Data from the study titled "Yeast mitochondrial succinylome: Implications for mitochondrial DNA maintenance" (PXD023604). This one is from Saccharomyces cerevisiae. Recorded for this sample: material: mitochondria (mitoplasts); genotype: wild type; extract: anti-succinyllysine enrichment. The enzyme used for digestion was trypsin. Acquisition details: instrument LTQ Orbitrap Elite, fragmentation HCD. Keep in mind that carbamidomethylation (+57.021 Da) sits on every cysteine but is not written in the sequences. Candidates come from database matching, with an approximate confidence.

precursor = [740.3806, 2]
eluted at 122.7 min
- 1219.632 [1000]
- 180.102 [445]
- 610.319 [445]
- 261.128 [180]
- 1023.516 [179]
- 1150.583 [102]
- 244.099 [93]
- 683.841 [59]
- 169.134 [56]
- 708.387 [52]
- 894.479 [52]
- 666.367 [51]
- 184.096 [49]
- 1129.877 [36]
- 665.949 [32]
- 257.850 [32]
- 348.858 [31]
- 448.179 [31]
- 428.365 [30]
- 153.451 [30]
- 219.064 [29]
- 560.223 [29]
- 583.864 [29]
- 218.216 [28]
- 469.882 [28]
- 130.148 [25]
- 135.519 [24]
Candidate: LM[+15.9949]PVEDIFSISGR
Certainty: 0.85
Other candidates: none
Modified residues: oxidation on M2
Molecular formula: C65H106N16O21S
Precursor mass error: +1.8 ppm
Bond coverage: 5 of 12
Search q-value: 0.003
Source protein: Elongation factor Tu, mitochondrial (TUF1, P02992)
Location: 250-262
Taxon: Saccharomyces cerevisiae
Precursor neutral mass: 1478.747 Da
Specificity: one end was not made by the enzyme
Annotated peaks: 666.367 -> y6 | 894.479 -> y8 +DI | 1023.516 -> y9 +E | 1219.632 -> y11 +PV | 610.319 -> y11²⁺ | 683.841 -> y12²⁺ +M[+15.9949] | 261.128 -> b2 +LM[+15.9949] | 708.387 -> parent-CH4SO²⁺